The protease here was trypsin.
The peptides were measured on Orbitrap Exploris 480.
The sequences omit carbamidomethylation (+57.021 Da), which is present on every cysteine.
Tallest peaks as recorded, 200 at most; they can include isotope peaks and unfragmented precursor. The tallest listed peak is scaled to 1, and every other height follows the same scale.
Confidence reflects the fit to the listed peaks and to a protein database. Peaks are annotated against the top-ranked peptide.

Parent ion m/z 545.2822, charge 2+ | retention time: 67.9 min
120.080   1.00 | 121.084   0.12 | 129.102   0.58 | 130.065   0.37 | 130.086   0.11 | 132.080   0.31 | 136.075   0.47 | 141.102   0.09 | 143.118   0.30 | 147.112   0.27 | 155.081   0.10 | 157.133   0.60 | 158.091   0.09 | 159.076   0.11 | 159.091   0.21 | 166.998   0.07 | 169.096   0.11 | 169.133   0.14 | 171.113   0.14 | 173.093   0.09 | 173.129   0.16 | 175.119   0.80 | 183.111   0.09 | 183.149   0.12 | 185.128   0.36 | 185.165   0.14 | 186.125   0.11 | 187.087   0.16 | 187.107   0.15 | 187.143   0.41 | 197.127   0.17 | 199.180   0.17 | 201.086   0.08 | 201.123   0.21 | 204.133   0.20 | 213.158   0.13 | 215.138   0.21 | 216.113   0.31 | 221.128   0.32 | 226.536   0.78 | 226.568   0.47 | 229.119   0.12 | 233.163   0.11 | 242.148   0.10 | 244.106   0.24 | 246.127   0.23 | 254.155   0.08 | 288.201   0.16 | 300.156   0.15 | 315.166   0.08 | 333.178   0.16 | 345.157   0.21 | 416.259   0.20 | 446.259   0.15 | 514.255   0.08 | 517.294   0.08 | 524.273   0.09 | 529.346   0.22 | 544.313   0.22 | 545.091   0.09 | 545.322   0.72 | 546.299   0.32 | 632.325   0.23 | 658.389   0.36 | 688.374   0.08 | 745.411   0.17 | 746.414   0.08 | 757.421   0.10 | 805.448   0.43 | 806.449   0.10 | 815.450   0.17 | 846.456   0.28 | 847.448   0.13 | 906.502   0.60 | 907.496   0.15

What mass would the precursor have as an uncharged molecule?
The calculation (m/z − 1.00728) × 2 returns 1088.550 Da.

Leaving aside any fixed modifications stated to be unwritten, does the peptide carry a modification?
No reportable modification.

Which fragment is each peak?
ion	m/z
y1	147.112
y2	204.133
y3	333.178
y4	446.259
y5	517.294
y6	632.325
y7	745.411
y8	846.456
b2	244.106
b3	345.157
y1-18	129.102
y1-17	130.086
y2-18	186.125
y2-17	187.107
y3-18	315.166
a2	216.113
immonium W	159.091
y7 13C	746.414

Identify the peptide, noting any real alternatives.
GWTIDALEGK (0.99)

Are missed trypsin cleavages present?
Missed sites: 0.

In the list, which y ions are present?
y1, y2, y3, y4, y5, y6, y7 and y8.

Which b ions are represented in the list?
b2 and b3.

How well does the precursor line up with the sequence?
Expected m/z 545.2824; deviation -0.3 ppm.